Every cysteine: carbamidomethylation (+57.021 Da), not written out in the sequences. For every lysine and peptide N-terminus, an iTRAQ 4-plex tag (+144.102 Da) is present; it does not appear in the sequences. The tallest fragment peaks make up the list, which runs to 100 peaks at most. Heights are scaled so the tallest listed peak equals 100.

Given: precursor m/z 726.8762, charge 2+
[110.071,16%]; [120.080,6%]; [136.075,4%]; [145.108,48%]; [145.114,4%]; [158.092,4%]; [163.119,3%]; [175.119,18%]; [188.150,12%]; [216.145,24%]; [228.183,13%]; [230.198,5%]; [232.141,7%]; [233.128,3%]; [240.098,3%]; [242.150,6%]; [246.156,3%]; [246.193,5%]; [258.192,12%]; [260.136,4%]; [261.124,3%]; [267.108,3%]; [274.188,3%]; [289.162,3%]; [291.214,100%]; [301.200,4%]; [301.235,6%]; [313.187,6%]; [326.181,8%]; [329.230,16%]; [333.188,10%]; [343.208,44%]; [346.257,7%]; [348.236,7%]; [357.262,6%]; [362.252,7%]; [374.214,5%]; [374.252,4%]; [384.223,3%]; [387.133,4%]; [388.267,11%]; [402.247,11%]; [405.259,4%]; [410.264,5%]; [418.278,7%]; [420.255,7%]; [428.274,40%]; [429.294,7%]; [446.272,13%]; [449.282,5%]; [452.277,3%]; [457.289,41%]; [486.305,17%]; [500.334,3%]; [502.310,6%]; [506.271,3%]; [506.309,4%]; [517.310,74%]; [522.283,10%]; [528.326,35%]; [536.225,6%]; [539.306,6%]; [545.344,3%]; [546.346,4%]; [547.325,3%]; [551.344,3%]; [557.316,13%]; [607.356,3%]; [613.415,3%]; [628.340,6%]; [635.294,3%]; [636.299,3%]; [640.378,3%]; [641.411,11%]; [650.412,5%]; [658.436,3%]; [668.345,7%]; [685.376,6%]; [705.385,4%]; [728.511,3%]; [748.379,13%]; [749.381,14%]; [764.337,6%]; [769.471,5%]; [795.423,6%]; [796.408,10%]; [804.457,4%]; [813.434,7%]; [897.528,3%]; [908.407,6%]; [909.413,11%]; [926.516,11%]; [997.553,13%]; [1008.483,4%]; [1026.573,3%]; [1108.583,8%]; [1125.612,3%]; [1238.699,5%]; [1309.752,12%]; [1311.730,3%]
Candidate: STLVCPECAK
Est. probability: 99%
Precursor mass error: +1.5 ppm; Matched intensity: 23%; Bond coverage: 8 of 9; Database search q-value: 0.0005; Neutral mass: 1451.738 Da; Residues whose order the peaks leave open: P6-E7
Marked peaks: 145.108 is tag ion, 232.141 is b1, 274.188 is y1-NH3, 291.214 is y1, 333.188 is b2, 362.252 is y2, 418.278 is a3, 446.272 is b3, 522.283 is y3, 545.344 is b4, 748.379 is y5, 908.407 is y6

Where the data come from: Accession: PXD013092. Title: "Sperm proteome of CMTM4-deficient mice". The origin of the sample is Mus musculus. Protease: trypsin. The experiment used Q Exactive as its mass spectrometer.